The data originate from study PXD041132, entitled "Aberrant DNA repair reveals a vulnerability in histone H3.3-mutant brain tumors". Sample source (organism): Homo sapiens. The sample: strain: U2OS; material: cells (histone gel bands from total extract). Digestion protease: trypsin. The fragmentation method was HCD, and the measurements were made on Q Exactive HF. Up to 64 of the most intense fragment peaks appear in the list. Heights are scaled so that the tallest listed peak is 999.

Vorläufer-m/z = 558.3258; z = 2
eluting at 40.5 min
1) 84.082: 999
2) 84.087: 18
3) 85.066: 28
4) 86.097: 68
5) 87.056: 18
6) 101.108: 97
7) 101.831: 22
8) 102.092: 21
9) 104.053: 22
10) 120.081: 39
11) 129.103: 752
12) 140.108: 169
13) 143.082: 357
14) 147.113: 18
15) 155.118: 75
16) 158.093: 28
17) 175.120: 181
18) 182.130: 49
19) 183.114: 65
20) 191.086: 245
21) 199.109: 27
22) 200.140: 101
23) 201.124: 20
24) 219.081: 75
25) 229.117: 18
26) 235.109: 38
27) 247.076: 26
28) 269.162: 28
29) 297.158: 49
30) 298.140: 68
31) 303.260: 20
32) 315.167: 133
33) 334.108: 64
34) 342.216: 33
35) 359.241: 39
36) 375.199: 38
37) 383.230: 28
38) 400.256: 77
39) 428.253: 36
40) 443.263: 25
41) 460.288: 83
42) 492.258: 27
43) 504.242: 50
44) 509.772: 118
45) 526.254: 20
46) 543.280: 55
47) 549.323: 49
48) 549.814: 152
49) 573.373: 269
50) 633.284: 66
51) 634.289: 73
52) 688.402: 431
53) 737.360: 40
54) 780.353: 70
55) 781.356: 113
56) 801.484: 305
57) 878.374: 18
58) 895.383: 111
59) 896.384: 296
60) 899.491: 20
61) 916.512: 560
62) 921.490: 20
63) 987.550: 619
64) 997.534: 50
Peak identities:
y1 175.120
y2 359.241
y3 460.288
y4 573.373
y5 688.402
y6 801.484
y7 916.512
y8 987.550
b2 200.140
b3 315.167
b4 428.253
b5 543.280
y1-17 158.093
y2-17 342.216
y3-17 443.263
y7-17 899.491
b2-18 182.130
b2-17 183.114
b3-18 297.158
b3-17 298.140
b5-17 526.254
a1 101.108
a4 400.256
precursor-18(2+) 549.323
precursor-17(2+) 549.814
internal DI-28 201.124
internal DI 229.117
imm(K-17) 84.082
imm(L/I) 86.097
Possible identities:
1) KADIDLTK(prop)R (prob. 0.90)
Theoretical neutral mass: 1114.6346 Da
Bonds covered: 8 of 8
Protein match: Small ribosomal subunit protein uS13 (RPS18, P62269)
Residues: 47-55
Neutral mass: 1114.637 Da
Residues whose order the peaks leave open: none